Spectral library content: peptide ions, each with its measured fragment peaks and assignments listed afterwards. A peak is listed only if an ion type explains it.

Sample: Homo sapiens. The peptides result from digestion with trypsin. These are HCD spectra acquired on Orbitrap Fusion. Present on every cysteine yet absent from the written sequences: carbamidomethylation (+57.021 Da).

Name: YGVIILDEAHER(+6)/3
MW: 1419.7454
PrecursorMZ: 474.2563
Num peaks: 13
136.075 999 Y immonium
181.138 84 y1
199.180 265 int(II-CO)
221.091 205 b2
227.174 101 int(II)
270.181 181 int(GVI)
447.239 141 y3
518.275 148 y4
647.320 272 y5
762.348 614 y6
875.429 816 y7
988.514 299 y8
1101.610 113 y9
Posterior probability: 99%

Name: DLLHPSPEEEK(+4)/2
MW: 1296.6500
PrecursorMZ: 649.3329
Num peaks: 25
133.127 74 y1-H2O
151.137 102 y1
201.122 132 a2
211.110 43 b2-H2O
223.154 72 int(LH-CO)
229.118 143 b2
251.149 100 int(LH)
262.169 77 y2-H2O
280.180 59 y2
322.149 49 int(HPS)
409.221 74 y3
451.267 147 a4
469.725 93 y8-H2O++
478.734 201 y8++
479.258 290 b4
485.187 56 int(PEEE)
635.320 344 y5
669.266 67 int(PSPEEE)
722.349 136 y6
801.395 87 y7-H2O
819.403 999 y7
889.441 58 b8
938.454 57 y8-H2O
956.461 130 y8
1018.480 81 b9
Posterior probability: 99%

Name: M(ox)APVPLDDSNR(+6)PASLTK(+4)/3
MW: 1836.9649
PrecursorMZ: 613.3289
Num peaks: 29
133.127 31 y1-H2O
141.102 32 int(AP-CO)
151.137 23 y1
155.081 27 b2-CH4SO
169.097 34 int(AP)
169.133 178 int(PV-CO)
191.085 332 a2
197.127 56 int(PV)
219.080 109 b2
252.185 49 y2
326.171 27 int(PLD)
441.196 28 int(PLDD)
492.297 29 y9++
549.812 34 y10++
591.997 50 prec-CH4SO+++
592.334 62 prec-CH4SO+++ iso1
607.328 37 y11++
620.395 25 y6
637.320 25 int(PVPLDD)
663.870 46 y12++
703.385 67 y13-H2O++
712.393 999 y13++
761.928 61 y14++
810.451 124 y15++
983.578 54 y9
1098.625 33 y10
1213.647 41 y11
1326.716 25 y12
1423.786 113 y13
Posterior probability: 99%